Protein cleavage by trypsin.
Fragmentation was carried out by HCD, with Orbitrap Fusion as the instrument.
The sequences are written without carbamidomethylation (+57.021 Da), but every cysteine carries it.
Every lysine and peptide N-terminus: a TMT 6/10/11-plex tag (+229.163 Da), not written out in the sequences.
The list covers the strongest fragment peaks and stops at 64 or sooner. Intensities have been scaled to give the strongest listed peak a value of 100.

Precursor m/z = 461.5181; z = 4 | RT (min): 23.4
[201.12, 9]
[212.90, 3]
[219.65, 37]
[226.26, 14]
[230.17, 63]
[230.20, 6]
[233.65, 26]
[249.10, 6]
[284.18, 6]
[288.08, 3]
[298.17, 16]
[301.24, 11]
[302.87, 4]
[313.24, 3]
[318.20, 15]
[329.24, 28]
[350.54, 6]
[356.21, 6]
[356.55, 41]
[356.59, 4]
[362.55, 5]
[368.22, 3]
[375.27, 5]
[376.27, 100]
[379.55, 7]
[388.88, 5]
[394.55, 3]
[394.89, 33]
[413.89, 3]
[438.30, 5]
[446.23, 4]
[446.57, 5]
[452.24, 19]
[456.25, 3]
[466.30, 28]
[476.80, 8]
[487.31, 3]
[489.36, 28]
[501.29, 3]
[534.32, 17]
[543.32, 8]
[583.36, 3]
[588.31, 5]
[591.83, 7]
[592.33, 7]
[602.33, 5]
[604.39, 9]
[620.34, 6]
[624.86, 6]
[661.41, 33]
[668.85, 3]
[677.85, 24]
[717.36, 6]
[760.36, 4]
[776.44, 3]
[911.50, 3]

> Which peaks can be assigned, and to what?
376.27 y1
489.36 y2
604.39 y3
661.41 y4
446.23 y6(2+)
624.86 y7(2+)
329.24 b1
466.30 b2
233.65 b2(2+)
298.17 b3(2+)
476.80 b4(2+)
318.20 b4(3+)
534.32 b5(2+)
356.55 b5(3+)
591.83 b6(2+)
394.89 b6(3+)
620.34 b7(2+)
413.89 b7(3+)
677.85 b8(2+)
452.24 b8(3+)
668.85 b8-H2O(2+)
301.24 a1
438.30 a2
288.08 internal DN[Deamidated]G
487.31 internal EK
588.31 internal KDN[Deamidated]
602.33 internal EKD
717.36 internal EKDN[Deamidated]
230.17 cleaved tag

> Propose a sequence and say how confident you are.
  VHEKDN[Deamidated]GDIK (firm)

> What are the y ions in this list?
y1, y2, y3, y4, y6 and y7.